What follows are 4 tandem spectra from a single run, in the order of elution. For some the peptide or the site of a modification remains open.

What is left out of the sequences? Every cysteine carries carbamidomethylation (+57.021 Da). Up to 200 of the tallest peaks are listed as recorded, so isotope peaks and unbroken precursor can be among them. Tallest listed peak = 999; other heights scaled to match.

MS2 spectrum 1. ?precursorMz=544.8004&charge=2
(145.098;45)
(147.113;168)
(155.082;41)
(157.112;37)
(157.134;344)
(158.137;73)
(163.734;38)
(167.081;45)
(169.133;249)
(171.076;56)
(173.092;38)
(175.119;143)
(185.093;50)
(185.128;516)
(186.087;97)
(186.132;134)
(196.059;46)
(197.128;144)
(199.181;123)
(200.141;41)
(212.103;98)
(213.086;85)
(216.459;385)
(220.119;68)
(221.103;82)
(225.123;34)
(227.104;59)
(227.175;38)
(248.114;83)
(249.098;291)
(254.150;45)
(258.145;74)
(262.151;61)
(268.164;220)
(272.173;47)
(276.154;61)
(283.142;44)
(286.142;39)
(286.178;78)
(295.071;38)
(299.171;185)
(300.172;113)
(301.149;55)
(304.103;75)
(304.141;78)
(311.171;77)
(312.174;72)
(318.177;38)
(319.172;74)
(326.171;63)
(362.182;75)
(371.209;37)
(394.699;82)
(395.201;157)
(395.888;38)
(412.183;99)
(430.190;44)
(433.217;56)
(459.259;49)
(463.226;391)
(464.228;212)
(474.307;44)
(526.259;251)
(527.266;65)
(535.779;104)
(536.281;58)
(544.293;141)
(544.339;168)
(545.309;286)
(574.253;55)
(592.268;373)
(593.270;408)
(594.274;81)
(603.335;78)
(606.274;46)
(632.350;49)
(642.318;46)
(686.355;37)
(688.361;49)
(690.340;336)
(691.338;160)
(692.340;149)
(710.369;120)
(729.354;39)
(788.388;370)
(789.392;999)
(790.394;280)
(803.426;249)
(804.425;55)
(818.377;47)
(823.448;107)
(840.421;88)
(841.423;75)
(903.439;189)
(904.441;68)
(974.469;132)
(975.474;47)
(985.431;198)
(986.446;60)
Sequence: unidentified

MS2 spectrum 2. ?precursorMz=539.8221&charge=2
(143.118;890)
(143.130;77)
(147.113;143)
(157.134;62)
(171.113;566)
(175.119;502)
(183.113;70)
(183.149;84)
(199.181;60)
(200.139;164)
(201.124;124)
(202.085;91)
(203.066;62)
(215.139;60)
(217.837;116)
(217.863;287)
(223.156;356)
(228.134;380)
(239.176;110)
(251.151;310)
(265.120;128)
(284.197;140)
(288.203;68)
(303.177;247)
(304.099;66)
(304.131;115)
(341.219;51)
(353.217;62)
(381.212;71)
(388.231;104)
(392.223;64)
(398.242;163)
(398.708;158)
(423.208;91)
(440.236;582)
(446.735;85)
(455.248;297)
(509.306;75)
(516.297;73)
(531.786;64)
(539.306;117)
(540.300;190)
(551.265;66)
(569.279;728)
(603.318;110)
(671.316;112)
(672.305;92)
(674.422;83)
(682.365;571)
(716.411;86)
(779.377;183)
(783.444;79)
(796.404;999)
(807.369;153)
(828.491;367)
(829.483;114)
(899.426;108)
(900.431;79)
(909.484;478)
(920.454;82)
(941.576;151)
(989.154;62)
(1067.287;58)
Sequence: HLLGVEAALR - uncertain
What each peak is: y1+ 175.119; y2+ 288.203; y8+ 828.491; y9+ 941.576; b2+ 251.151; a2+ 223.156

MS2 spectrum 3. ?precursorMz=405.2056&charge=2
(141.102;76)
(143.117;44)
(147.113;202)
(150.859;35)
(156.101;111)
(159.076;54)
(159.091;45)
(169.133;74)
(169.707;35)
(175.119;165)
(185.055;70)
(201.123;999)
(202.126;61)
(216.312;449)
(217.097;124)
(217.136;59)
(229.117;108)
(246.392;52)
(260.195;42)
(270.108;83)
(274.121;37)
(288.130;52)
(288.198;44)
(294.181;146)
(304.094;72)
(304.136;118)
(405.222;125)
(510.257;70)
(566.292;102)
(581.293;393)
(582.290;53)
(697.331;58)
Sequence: DIASEFK - uncertain
What each peak is: y1+ 147.113; y2+ 294.181; y4+ 510.257; y5+ 581.293; b2+ 229.117; a2+ 201.123; AS internal 159.076; a2+ M+1 202.126

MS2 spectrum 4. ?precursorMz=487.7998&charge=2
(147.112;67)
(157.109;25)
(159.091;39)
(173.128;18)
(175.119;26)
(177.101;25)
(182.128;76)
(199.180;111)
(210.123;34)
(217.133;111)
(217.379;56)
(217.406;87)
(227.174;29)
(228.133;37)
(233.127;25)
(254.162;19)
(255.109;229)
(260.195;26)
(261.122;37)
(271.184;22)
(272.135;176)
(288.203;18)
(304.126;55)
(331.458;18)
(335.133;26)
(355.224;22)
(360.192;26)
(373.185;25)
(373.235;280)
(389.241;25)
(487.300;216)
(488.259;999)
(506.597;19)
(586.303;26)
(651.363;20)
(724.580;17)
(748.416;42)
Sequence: LLPYVLEK - uncertain
What each peak is: y1+ 147.112; y3+ 389.241; y5+ 651.363; y6+ 748.416; b2+ 227.174; a2+ 199.180

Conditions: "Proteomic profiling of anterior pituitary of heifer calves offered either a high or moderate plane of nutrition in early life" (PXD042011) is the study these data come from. organism=Bos taurus. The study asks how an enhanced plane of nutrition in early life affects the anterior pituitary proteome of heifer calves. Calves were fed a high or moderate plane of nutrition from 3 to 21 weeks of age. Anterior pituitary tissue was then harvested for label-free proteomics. Experimental condition: material: anterior pituitary; time: 21 weeks of age. Proteins were digested with trypsin. Instrument = Q Exactive HF; fragmentation = HCD.